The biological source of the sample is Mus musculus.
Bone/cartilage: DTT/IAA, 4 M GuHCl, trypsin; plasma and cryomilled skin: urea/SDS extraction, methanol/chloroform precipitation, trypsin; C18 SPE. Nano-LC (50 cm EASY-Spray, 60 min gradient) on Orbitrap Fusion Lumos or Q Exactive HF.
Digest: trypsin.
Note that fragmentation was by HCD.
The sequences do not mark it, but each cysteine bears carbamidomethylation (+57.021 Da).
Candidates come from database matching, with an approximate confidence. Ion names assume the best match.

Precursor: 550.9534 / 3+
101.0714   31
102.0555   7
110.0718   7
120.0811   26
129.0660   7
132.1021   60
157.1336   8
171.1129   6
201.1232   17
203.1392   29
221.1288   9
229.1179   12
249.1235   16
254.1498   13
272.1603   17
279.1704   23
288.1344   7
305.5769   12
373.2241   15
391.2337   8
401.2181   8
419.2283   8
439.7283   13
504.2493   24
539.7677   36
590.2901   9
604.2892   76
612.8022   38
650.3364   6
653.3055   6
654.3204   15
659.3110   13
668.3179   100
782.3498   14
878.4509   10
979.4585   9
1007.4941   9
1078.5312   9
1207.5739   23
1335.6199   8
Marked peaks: 101.0714 [Q immonium]; 102.0555 [E immonium]; 110.0718 [H immonium]; 132.1021 [y1]; 201.1232 [a2]; 203.1392 [y2]; 229.1179 [b2]; 439.7283 [b7^2]; 504.2493 [b8^2]; 539.7677 [b9^2]; 604.2892 [b10^2]; 650.3364 [b5]; 659.3110 [b11-H2O^2]; 668.3179 [b11^2]; 878.4509 [b7]; 1007.4941 [b8]; 1078.5312 [b9]; 1207.5739 [b10]; 1335.6199 [b11]
Top hit: DLQHRLDEAEQLAL
Probability correct: 0.50
Next best: DLQHRLDEAEQIAL, 0.50
Leucine and isoleucine cannot be told apart here.
Neutral mass: 1649.838 Da